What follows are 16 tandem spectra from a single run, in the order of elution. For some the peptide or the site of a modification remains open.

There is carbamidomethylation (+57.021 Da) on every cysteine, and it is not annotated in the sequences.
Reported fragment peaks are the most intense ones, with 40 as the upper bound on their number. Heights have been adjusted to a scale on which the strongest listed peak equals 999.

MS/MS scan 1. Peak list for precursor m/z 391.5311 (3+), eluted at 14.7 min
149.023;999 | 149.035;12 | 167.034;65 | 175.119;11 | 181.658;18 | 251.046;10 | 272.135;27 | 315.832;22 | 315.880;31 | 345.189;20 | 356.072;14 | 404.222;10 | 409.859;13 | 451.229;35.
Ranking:
  RDPDREATGR (confidence 90%)
Modified residues: none
Theoretical neutral mass: 1171.5694 Da
Share of listed intensity explained: 8%
Backbone bonds with an ion: 4 of 9
Species: Mycobacterium tuberculosis
Peak identities: 175.12 y_1, 404.22 y_4, 345.19 y_6++, 451.23 y_8++, 272.14 b_2

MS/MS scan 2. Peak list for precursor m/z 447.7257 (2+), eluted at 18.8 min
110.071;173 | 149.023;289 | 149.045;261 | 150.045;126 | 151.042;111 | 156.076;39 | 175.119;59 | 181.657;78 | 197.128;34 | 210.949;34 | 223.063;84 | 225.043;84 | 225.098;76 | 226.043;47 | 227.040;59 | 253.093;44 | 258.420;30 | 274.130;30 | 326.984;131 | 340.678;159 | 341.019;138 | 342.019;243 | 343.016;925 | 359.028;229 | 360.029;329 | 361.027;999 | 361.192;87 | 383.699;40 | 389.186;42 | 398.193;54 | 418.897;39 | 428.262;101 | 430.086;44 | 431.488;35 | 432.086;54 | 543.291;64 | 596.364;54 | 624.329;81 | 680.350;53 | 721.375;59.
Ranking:
  VDHDGPVR (confidence 90%)
Modified residues: none
Theoretical neutral mass: 893.4355 Da
Share of listed intensity explained: 13%
Backbone bonds with an ion: 5 of 7
Species: Mycobacterium tuberculosis
Peak identities: 175.12 y_1, 428.26 y_4, 543.29 y_5, 680.35 y_6, 340.68 y_6++, 398.19 y_7++, 389.19 y_7-H2O++, 110.07 H immonium

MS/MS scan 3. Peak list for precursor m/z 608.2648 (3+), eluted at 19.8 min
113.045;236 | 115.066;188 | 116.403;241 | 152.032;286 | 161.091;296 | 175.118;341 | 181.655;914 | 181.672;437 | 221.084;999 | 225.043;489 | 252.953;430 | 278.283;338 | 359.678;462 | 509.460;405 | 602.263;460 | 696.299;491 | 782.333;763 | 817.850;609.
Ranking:
  TSAGDDAERSDEEERR (confidence 90%)
Modified residues: none
Theoretical neutral mass: 1821.7725 Da
Share of listed intensity explained: 41%
Backbone bonds with an ion: 5 of 15
Species: Mycobacterium tuberculosis
Peak identities: 175.12 y_1, 359.68 y_5++, 696.30 y_11++, 782.33 y_13++, 817.85 y_14++, 161.09 a_2, 602.26 precursor-H2O+++

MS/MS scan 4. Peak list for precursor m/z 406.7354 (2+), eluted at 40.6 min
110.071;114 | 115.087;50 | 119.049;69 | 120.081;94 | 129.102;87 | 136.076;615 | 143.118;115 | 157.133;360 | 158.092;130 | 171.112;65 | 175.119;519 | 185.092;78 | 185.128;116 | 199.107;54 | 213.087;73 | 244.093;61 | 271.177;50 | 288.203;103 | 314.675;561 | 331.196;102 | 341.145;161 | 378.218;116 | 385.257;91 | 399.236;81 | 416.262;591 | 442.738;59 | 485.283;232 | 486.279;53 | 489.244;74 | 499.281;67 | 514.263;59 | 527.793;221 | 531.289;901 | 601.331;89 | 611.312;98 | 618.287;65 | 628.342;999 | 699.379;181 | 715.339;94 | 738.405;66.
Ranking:
  IAPDQLR (confidence 99%)
Modified residues: none
Theoretical neutral mass: 811.4552 Da
Share of listed intensity explained: 66%
Backbone bonds with an ion: 6 of 6
Species: Mycobacterium tuberculosis
Peak identities: 175.12 y_1, 288.20 y_2, 416.26 y_3, 531.29 y_4, 628.34 y_5, 314.68 y_5++, 699.38 y_6, 185.13 b_2, 158.09 y_1-NH3, 271.18 y_2-NH3, 399.24 y_3-NH3, 514.26 y_4-NH3, 611.31 y_5-NH3, 157.13 a_2, 185.09 int(PD-CO), 213.09 int(PD), 244.09 int(DQ), 341.15 int(PDQ)

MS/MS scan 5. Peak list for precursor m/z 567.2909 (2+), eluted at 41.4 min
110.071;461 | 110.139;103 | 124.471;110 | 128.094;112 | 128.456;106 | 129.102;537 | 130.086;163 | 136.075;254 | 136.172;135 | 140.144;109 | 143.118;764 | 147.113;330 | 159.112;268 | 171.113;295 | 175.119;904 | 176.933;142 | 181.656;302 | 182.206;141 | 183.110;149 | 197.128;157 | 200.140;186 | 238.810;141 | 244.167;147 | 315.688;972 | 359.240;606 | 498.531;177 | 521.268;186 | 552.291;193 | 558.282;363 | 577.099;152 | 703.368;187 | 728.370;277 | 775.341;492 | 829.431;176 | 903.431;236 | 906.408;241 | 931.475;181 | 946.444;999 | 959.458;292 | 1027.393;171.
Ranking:
  AVSMDRDALR (confidence 90%)
Modified residues: none
Theoretical neutral mass: 1132.5659 Da
Share of listed intensity explained: 50%
Backbone bonds with an ion: 4 of 9
Species: Mycobacterium tuberculosis
Peak identities: 175.12 y_1, 359.24 y_3, 315.69 y_5++, 171.11 b_2, 775.34 b_7, 959.46 b_9, 728.37 y_6-NH3, 946.44 y_8-NH3, 143.12 a_2, 558.28 precursor-H2O++

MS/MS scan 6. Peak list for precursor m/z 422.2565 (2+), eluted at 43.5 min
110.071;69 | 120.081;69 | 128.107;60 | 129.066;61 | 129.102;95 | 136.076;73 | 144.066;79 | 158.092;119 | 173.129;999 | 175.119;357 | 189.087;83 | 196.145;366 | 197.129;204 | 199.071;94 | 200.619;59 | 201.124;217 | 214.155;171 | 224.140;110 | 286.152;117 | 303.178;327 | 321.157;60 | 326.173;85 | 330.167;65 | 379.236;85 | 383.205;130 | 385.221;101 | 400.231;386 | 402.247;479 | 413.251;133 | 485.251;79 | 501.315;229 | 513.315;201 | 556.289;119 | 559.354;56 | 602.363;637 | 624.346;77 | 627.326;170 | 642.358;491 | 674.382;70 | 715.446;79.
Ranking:
  QLTVVGAR (confidence 99%)
Modified residues: none
Theoretical neutral mass: 842.4974 Da
Share of listed intensity explained: 39%
Backbone bonds with an ion: 6 of 7
Species: Mycobacterium tuberculosis
Peak identities: 175.12 y_1, 303.18 y_3, 402.25 y_4, 501.32 y_5, 602.36 y_6, 715.45 y_7, 158.09 y_1-NH3, 286.15 y_3-NH3, 385.22 y_4-NH3, 224.14 b_2-H2O, 326.17 b_3-NH3, 214.16 a_2, 413.25 precursor-H2O++

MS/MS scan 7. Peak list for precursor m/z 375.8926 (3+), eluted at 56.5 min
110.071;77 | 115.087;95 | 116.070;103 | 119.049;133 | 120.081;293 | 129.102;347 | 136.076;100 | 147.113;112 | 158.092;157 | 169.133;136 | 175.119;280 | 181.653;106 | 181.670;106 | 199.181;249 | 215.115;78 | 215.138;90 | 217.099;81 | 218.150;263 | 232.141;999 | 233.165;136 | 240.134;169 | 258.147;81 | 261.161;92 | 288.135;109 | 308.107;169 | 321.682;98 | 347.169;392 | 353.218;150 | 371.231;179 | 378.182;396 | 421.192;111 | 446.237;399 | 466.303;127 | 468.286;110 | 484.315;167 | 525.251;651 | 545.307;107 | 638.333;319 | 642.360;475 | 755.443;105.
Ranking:
  IEKLPVVDGR (confidence 99%)
Modified residues: none
Theoretical neutral mass: 1124.6554 Da
Share of listed intensity explained: 50%
Backbone bonds with an ion: 7 of 9
Species: Mycobacterium tuberculosis
Peak identities: 175.12 y_1, 232.14 y_2, 347.17 y_3, 446.24 y_4, 545.31 y_5, 642.36 y_6, 321.68 y_6++, 755.44 y_7, 371.23 b_3, 484.32 b_4, 158.09 y_1-NH3, 215.12 y_2-NH3, 353.22 b_3-H2O, 466.30 b_4-H2O, 215.14 a_2, 240.13 int(EK-H2O), 258.15 int(EK), 468.29 int(EKLP)

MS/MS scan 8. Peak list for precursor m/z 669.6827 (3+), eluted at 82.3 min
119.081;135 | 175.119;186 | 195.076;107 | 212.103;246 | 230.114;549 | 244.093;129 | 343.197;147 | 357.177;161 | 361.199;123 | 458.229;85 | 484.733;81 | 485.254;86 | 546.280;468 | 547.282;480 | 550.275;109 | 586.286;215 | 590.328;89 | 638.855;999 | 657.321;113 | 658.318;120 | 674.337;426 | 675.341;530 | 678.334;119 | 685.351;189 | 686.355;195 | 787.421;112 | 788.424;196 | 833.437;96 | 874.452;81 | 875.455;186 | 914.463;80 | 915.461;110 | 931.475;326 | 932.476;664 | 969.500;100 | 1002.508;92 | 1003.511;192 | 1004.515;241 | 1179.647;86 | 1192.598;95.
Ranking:
  ASALLCDPPLHENTLTVR (confidence 90%)
Modified residues: only the fixed ones
Theoretical neutral mass: 2006.0255 Da
Share of listed intensity explained: 27%
Backbone bonds with an ion: 6 of 17
Species: Mycobacterium tuberculosis
Peak identities: 175.12 y_1, 485.25 y_8++, 1179.65 y_10, 590.33 y_10++, 638.86 y_11++, 230.11 b_3, 343.20 b_4, 212.10 b_3-H2O
Probable second peptide in the scan: TQIDQVESTAGSLQGQWR [z=3] - 361.20 y_2, 546.28 y_4, 586.29 b_5, 674.34 y_5, 685.35 b_6, 787.42 y_6, 874.45 y_7, 931.48 y_8, 1002.51 y_9

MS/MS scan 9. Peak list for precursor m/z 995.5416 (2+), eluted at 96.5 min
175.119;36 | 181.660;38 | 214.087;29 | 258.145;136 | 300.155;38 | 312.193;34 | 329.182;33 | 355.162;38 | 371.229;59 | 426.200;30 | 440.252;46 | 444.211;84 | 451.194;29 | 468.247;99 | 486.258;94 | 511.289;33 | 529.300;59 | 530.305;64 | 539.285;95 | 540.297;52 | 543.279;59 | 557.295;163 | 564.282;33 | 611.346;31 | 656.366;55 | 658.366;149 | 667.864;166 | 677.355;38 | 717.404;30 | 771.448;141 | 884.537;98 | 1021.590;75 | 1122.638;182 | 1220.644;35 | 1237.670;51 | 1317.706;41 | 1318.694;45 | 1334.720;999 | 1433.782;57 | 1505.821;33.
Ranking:
  SGLLDAVPDTHLLGAGAINR (confidence 99%)
Modified residues: none
Theoretical neutral mass: 1989.0643 Da
Share of listed intensity explained: 83%
Backbone bonds with an ion: 13 of 19
Species: Mycobacterium tuberculosis
Peak identities: 175.12 y_1, 530.31 y_5, 658.37 y_7, 771.45 y_8, 884.54 y_9, 1021.59 y_10, 1122.64 y_11, 1237.67 y_12, 1334.72 y_13, 667.86 y_13++, 1433.78 y_14, 717.40 y_14++, 258.15 b_3, 371.23 b_4, 486.26 b_5, 557.30 b_6, 656.37 b_7, 1220.64 y_12-NH3, 1317.71 y_13-NH3, 468.25 b_5-H2O, 539.29 b_6-H2O, 529.30 a_6, 300.16 int(LDA), 451.19 int(PDTH), 564.28 int(PDTHL)

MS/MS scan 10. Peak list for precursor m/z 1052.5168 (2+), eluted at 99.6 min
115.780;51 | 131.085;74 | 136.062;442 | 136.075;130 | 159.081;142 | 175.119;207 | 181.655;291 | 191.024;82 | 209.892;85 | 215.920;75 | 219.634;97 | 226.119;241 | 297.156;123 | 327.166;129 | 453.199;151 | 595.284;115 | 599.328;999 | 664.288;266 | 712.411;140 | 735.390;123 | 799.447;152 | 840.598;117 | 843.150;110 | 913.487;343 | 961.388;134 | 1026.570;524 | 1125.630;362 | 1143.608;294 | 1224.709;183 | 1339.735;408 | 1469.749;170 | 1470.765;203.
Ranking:
  GDTDGYGVDVVLNSLPGAAQR (confidence 90%)
Modified residues: none
Theoretical neutral mass: 2103.0233 Da
Share of listed intensity explained: 57%
Backbone bonds with an ion: 9 of 20
Species: Mycobacterium tuberculosis
Peak identities: 175.12 y_1, 599.33 y_6, 712.41 y_7, 799.45 y_8, 913.49 y_9, 1026.57 y_10, 1125.63 y_11, 1224.71 y_12, 1339.74 y_13, 961.39 b_10-H2O, 226.12 int(PGA), 297.16 int(PGAA), 136.08 Y immonium

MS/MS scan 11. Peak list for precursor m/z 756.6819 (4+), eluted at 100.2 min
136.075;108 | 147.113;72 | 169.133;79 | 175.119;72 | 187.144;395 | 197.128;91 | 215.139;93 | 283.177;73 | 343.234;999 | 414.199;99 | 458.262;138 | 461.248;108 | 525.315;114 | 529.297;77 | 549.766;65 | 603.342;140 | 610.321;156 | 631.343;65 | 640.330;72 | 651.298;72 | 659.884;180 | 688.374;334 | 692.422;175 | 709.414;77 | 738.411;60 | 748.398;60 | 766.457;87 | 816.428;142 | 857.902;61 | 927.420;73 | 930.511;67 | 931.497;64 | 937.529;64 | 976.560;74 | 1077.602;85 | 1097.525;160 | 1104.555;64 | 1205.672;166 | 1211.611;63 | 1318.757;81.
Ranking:
  TLPGKPVTLNADASQLVIGATGNIGPHLIR (confidence 90%)
Modified residues: none
Theoretical neutral mass: 3022.6928 Da
Share of listed intensity explained: 34%
Backbone bonds with an ion: 7 of 29
Species: Mycobacterium tuberculosis
Peak identities: 175.12 y_1, 692.42 y_6, 976.56 y_9, 1205.67 y_12, 603.34 y_12++, 1318.76 y_13, 659.88 y_13++, 709.41 y_14++, 215.14 b_2, 197.13 b_2-H2O, 631.34 b_13-NH3++, 187.14 a_2, 283.18 int(PGK), 414.20 int(LNAD)

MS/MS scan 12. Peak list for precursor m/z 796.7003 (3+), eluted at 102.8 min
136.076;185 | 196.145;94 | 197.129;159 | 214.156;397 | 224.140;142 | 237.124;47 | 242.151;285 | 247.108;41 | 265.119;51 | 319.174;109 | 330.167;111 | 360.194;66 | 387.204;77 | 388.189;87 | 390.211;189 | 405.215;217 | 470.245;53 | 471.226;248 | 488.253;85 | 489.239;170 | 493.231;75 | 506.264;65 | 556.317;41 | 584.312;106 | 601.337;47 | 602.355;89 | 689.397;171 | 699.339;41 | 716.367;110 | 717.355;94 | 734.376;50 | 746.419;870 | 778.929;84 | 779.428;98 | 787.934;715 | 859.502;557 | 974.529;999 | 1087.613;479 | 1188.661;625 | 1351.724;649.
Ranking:
  ALEGFTMFALNQGEVCTCPSR (confidence 55%)
Peak identities: none
Probable second peptide in the scan: QLYTLDLGSLVAGSR [z=2] - 242.15 b_2, 319.17 y_3, 390.21 y_4, 405.22 b_3, 506.26 b_4, 689.40 y_7, 734.38 b_6, 746.42 y_8, 859.50 y_9, 974.53 y_10, 1087.61 y_11, 1188.66 y_12, 1351.72 y_13

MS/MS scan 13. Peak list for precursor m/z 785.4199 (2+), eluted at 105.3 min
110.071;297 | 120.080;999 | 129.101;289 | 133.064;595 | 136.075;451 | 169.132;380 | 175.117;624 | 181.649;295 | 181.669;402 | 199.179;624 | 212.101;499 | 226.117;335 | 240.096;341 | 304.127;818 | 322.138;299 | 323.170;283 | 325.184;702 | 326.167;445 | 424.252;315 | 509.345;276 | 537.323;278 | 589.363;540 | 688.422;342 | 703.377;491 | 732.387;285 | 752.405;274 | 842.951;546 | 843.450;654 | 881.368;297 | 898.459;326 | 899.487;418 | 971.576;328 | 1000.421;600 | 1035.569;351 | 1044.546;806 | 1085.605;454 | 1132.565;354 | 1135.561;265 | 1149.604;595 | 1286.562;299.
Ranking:
  SSFVNSM(ox)LVSLLTR (confidence 90%)
Modified residues: oxidation on M7
Theoretical neutral mass: 1568.8232 Da
Share of listed intensity explained: 28%
Backbone bonds with an ion: 6 of 13
Species: Mycobacterium tuberculosis
Peak identities: 175.12 y_1, 589.36 y_5, 688.42 y_6, 1035.57 y_9, 1149.60 y_10, 322.14 b_3, 971.58 y_9-CH4SO, 304.13 b_3-H2O, 120.08 F immonium

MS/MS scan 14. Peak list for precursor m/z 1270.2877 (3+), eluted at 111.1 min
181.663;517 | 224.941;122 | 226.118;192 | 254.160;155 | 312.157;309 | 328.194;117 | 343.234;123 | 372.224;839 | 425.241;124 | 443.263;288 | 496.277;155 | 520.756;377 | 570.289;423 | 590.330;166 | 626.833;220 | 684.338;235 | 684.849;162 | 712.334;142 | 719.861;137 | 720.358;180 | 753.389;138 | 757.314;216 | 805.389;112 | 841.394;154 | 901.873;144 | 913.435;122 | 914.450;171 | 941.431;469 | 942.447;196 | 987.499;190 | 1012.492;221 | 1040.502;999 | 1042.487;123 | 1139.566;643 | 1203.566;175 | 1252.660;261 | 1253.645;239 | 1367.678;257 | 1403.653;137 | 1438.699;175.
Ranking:
  RPEGSDDALVVIDATSGAGGLPVDIAETDAYYFAPQK (confidence 90%)
Modified residues: none
Theoretical neutral mass: 3807.8479 Da
Share of listed intensity explained: 78%
Backbone bonds with an ion: 16 of 36
Species: Mycobacterium tuberculosis
Peak identities: 372.22 y_3, 443.26 y_4, 590.33 y_5, 753.39 y_6, 987.50 y_8, 1203.57 y_10, 1403.65 y_12, 914.45 y_16++, 254.16 b_2, 757.31 b_7, 941.43 b_9, 1040.50 b_10, 520.76 b_10++, 1139.57 b_11, 570.29 b_11++, 1252.66 b_12, 626.83 b_12++, 1367.68 b_13, 684.34 b_13++, 1438.70 b_14, 719.86 b_14++, 805.39 b_16-NH3++, 913.44 a_9, 226.12 int(PQ), 312.16 int(PVD), 425.24 int(LPVD), 496.28 int(PVDIA), 720.36 b_14++ M+1

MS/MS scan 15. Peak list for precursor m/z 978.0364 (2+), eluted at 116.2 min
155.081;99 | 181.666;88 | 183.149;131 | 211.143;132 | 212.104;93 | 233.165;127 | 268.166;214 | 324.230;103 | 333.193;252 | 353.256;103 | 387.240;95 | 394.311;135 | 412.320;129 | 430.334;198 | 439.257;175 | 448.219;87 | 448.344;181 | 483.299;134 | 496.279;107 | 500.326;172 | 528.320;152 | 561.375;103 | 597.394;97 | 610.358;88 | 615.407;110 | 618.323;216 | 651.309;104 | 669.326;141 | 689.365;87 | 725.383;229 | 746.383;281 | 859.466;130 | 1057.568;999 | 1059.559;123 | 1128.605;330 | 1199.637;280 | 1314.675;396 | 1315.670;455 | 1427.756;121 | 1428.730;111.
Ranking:
  LFGPLLDAAPTLGAGLDWK (confidence 99%)
Modified residues: none
Theoretical neutral mass: 1954.0564 Da
Share of listed intensity explained: 68%
Backbone bonds with an ion: 11 of 18
Species: Mycobacterium tuberculosis
Peak identities: 333.19 y_2, 448.22 y_3, 618.32 y_5, 689.37 y_6, 746.38 y_7, 859.47 y_8, 1057.57 y_10, 1128.61 y_11, 1199.64 y_12, 1314.68 y_13, 1427.76 y_14, 528.32 b_5, 233.17 a_2, 500.33 a_5, 155.08 int(GP), 183.15 int(PL-CO), 211.14 int(PL), 268.17 int(GPL), 324.23 int(PLL), 439.26 int(PLLD), 1315.67 y_13 M+1

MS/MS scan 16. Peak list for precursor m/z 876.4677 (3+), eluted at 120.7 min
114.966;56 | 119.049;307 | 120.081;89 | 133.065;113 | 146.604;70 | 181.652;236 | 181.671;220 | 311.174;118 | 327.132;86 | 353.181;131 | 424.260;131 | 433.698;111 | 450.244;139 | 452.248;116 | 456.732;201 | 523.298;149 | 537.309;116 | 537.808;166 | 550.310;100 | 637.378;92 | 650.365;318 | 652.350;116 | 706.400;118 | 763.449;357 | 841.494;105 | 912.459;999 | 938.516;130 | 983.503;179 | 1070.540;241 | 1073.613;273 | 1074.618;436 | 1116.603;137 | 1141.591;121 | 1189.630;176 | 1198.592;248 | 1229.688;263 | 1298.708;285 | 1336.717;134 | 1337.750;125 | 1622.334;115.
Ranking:
  (pyro)-QALGVEVLSHVISIGASAPYEGPPPR (confidence 90%)
Modified residues: cyclisation to pyroglutamate on the N-terminus
Theoretical neutral mass: 2626.3755 Da
Share of listed intensity explained: 42%
Backbone bonds with an ion: 10 of 25
Species: Mycobacterium tuberculosis
Peak identities: 523.30 y_5, 652.35 y_6, 912.46 y_8, 456.73 y_8++, 983.50 y_9, 1070.54 y_10, 1198.59 y_12, 353.18 b_4, 452.25 b_5, 1116.60 b_11, 1229.69 b_12, 1298.71 b_13-H2O, 706.40 b_14-H2O++

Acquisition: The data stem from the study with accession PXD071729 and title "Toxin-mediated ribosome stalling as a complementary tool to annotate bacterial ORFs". The biological source of the sample is Mycobacterium tuberculosis H37Rv. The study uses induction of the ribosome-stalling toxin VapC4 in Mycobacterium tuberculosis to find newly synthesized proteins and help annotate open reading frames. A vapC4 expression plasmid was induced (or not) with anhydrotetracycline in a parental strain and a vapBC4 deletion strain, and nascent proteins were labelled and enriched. Cleaved with trypsin. The experiment used Orbitrap Eclipse as its mass spectrometer.